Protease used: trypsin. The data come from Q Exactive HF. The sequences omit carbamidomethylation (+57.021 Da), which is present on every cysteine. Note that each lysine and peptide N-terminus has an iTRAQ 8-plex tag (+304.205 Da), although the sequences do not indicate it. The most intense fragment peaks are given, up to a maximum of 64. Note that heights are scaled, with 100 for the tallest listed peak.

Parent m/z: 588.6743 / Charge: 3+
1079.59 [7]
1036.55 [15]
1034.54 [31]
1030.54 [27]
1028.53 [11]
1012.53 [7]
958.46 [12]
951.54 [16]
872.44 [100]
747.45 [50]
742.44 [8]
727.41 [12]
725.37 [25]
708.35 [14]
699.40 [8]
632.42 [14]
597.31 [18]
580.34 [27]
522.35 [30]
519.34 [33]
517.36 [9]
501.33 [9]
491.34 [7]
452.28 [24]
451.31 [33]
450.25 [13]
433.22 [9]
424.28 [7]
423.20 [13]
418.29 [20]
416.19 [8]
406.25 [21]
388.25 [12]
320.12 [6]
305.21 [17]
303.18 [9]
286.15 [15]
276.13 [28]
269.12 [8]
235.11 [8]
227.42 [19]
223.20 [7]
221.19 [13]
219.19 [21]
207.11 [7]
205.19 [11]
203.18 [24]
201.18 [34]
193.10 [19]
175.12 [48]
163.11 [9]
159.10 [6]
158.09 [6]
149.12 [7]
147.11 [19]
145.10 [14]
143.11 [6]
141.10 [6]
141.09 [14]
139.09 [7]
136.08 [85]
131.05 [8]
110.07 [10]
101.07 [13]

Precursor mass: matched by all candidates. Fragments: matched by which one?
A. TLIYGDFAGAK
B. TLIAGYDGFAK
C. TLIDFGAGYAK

C, TLIDFGAGYAK.

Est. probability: 99%
Ions assigned:
136.08,imm(Y)
747.45,b4
519.34,b2
451.31,y1
522.35,y2
276.13,int FGA
406.25,b1
305.21,tag ion
951.54,b6
632.42,b3
501.33,b2-H2O
742.44,y4
491.34,a2
1079.59,b8
320.12,int DFG